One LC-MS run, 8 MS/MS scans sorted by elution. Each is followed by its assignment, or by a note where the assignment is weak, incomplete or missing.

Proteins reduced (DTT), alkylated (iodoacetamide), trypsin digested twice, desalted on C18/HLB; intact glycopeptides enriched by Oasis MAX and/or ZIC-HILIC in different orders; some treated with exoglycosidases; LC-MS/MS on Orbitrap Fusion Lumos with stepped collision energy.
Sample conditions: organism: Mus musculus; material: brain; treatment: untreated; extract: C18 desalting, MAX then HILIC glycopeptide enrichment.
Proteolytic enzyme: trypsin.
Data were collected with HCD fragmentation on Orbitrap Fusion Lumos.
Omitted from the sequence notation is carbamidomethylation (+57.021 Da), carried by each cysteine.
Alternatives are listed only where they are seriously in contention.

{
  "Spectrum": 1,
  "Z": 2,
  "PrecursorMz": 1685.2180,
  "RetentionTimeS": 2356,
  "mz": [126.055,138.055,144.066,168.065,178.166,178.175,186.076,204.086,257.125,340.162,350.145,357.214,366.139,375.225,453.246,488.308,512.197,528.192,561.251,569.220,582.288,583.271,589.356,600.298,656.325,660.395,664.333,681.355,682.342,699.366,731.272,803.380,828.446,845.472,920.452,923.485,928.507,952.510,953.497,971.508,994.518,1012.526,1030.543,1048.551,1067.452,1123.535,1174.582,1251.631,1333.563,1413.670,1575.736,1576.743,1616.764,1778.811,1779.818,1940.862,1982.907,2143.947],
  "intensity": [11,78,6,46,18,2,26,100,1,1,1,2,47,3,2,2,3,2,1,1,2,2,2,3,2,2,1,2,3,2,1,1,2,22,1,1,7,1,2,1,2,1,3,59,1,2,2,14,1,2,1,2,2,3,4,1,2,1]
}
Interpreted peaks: 375.225 = y3, 488.308 = y4, 589.356 = y5, 660.395 = y6, 257.125 = b3, 600.298 = b6, 699.366 = b7, 357.214 = y3-H2O, 340.162 = b4-H2O, 453.246 = b5-H2O, 582.288 = b6-H2O, 583.271 = b6-NH3, 681.355 = b7-H2O, 682.342 = b7-NH3, 138.055 = HexNAc fragment oxonium, 144.066 = HexNAc fragment oxonium, 168.065 = HexNAc-2H2O oxonium, 186.076 = HexNAc-H2O oxonium, 204.086 = HexNAc oxonium, 366.139 = HexHexNAc oxonium, 512.197 = HexHexNAcFuc oxonium, 528.192 = Hex2HexNAc oxonium, 845.472 = Y0, 1048.551 = Y1, 1251.631 = Y2, 1575.736 = Y4, 1576.743 = Y4+i
Best candidate: ANATIEVK plus an N-glycan near 2524 Da; its composition is open, 90%

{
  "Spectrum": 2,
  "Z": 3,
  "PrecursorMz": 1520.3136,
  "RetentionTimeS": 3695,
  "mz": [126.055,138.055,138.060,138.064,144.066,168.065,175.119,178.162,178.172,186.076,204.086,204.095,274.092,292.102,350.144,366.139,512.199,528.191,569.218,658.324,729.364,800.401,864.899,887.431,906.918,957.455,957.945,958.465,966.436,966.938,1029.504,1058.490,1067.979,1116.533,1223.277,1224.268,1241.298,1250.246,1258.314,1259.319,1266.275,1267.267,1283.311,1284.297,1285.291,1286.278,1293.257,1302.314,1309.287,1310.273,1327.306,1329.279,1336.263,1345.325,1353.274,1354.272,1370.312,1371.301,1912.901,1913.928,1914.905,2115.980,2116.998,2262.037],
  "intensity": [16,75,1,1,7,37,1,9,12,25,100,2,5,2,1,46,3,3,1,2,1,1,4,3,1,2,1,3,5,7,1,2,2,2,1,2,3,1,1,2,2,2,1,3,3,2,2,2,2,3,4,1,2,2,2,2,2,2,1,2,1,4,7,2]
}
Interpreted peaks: 175.119 = y1, 658.324 = y7, 729.364 = y8, 800.401 = y9, 887.431 = y10, 958.465 = y11, 1029.504 = y12, 1116.533 = y13, 864.899 = y20(2+), 138.055 = HexNAc fragment oxonium, 144.066 = HexNAc fragment oxonium, 168.065 = HexNAc-2H2O oxonium, 186.076 = HexNAc-H2O oxonium, 204.086 = HexNAc oxonium, 366.139 = HexHexNAc oxonium, 512.199 = HexHexNAcFuc oxonium, 528.191 = Hex2HexNAc oxonium, 1058.490 = Y1(2+), 1912.901 = Y0, 2115.980 = Y1, 2262.037 = Y1+Fuc, 2116.998 = Y1+i
Best candidate: ALPGGTDNASAASAAGGSGPQR, glycosylated (about 2645 Da of glycan, composition uncertain), taking the precursor as the M+1 isotope peak, 90%

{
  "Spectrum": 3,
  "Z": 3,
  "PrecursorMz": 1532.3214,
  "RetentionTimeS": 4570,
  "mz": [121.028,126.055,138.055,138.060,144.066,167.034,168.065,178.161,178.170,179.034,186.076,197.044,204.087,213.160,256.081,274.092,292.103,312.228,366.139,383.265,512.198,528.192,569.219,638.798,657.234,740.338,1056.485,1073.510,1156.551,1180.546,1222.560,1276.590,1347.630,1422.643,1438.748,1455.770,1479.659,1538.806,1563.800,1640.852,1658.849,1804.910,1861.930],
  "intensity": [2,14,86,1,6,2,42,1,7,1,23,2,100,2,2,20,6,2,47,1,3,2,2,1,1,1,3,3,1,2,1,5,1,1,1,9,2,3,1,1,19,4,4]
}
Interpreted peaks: 1073.510 = y10, 213.160 = b2, 312.228 = b3, 383.265 = b4, 1056.485 = y10-NH3, 138.055 = HexNAc fragment oxonium, 144.066 = HexNAc fragment oxonium, 168.065 = HexNAc-2H2O oxonium, 186.076 = HexNAc-H2O oxonium, 204.087 = HexNAc oxonium, 274.092 = NeuAc-H2O oxonium, 292.103 = NeuAc oxonium, 366.139 = HexHexNAc oxonium, 512.198 = HexHexNAcFuc oxonium, 528.192 = Hex2HexNAc oxonium, 657.234 = HexHexNAcNeuAc oxonium, 1455.770 = Y0, 1658.849 = Y1, 1804.910 = Y1+Fuc, 1861.930 = Y2
Best candidate: VLVAPPSEEANTTK with an N-glycan of about 3139 Da, composition not settled, 90%

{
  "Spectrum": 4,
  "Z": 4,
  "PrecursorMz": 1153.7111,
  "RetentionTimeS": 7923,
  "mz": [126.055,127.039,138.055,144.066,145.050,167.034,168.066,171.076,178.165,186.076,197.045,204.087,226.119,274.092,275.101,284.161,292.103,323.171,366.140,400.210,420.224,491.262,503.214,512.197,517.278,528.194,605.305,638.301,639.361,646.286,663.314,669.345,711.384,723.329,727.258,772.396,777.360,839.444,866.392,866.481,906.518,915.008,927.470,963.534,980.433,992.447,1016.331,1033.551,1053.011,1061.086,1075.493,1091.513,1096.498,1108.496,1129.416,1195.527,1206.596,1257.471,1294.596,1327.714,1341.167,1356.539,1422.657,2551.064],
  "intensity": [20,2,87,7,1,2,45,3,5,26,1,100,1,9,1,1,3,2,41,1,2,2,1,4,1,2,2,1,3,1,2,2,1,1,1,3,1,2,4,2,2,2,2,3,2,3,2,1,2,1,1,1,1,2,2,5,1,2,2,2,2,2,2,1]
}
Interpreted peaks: nothing assigned
Best candidate: none found

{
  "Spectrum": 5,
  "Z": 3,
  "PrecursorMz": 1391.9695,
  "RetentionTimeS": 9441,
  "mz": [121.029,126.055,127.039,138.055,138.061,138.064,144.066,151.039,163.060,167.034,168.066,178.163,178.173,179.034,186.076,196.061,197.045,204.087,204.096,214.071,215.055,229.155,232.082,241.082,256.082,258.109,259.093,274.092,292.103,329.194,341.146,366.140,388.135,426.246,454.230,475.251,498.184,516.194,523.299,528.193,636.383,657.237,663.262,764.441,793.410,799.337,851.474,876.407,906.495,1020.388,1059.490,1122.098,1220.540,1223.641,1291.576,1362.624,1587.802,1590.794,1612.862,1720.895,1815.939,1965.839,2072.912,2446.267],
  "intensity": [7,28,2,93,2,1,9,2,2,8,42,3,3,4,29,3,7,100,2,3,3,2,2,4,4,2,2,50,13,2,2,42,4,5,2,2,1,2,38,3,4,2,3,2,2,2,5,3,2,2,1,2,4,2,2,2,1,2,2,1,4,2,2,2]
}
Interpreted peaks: 329.194 = y3, 426.246 = y4, 523.299 = y5, 636.383 = y6, 764.441 = y8, 851.474 = y9, 454.230 = b5, 793.410 = b8, 906.495 = b9, 1720.895 = b17, 1590.794 = b16-NH3, 138.055 = HexNAc fragment oxonium, 144.066 = HexNAc fragment oxonium, 168.066 = HexNAc-2H2O oxonium, 186.076 = HexNAc-H2O oxonium, 204.087 = HexNAc oxonium, 366.140 = HexHexNAc oxonium, 528.193 = Hex2HexNAc oxonium, 1122.098 = Y0(2+), 1223.641 = Y1(2+), 2446.267 = Y1, 341.146 = int GPGE
Best candidate: IGPGEPLELLCNVSGALPPPGR plus an N-glycan near 1931 Da; its composition is open, 90%

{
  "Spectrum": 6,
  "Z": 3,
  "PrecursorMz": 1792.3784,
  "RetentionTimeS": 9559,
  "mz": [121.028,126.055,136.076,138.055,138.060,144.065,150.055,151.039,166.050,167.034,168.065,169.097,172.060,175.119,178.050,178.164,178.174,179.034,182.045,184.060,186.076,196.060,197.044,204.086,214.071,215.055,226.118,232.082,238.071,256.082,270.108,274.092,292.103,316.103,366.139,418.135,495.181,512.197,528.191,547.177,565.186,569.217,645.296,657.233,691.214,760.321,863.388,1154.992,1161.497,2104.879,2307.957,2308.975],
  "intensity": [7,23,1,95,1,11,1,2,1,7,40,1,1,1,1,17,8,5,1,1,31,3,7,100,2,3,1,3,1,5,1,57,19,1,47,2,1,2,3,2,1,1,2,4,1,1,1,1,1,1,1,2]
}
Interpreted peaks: nothing assigned
Best candidate: none found

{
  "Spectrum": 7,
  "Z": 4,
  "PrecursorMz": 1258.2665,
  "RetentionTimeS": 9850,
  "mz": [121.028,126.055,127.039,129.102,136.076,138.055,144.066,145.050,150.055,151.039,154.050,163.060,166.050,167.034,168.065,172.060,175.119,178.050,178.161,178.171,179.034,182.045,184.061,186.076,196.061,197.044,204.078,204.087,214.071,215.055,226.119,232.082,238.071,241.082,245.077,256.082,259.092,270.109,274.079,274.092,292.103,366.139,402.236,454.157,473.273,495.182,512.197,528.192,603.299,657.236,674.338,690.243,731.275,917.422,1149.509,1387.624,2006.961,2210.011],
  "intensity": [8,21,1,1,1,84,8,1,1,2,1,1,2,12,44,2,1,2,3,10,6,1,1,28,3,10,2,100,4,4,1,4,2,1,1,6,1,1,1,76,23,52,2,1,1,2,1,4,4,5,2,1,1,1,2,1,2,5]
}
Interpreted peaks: 603.299 = y5, 674.338 = y6, 917.422 = y8, 1149.509 = y10, 129.102 = y1-H2O, 1387.624 = b13-NH3, 138.055 = HexNAc fragment oxonium, 144.066 = HexNAc fragment oxonium, 168.065 = HexNAc-2H2O oxonium, 186.076 = HexNAc-H2O oxonium, 204.087 = HexNAc oxonium, 274.092 = NeuAc-H2O oxonium, 292.103 = NeuAc oxonium, 366.139 = HexHexNAc oxonium, 528.192 = Hex2HexNAc oxonium, 657.236 = HexHexNAcNeuAc oxonium, 2006.961 = Y0, 2210.011 = Y1, 241.082 = int EE-H2O, 259.092 = int EE
Best candidate: AVISMLNETMNEAPEETK carrying about 3023 Da of N-glycan of unsettled composition, 90%

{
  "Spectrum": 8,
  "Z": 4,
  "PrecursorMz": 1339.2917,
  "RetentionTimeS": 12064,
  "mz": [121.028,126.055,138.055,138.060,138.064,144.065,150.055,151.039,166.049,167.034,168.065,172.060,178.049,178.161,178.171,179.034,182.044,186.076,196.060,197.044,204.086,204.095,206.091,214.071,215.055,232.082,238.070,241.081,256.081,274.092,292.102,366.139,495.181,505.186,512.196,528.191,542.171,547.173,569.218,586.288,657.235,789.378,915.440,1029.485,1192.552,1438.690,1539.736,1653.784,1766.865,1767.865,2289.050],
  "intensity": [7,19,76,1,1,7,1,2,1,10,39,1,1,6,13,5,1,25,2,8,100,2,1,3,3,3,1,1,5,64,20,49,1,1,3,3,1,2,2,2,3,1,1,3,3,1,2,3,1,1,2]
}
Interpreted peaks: nothing assigned
Best candidate: not identified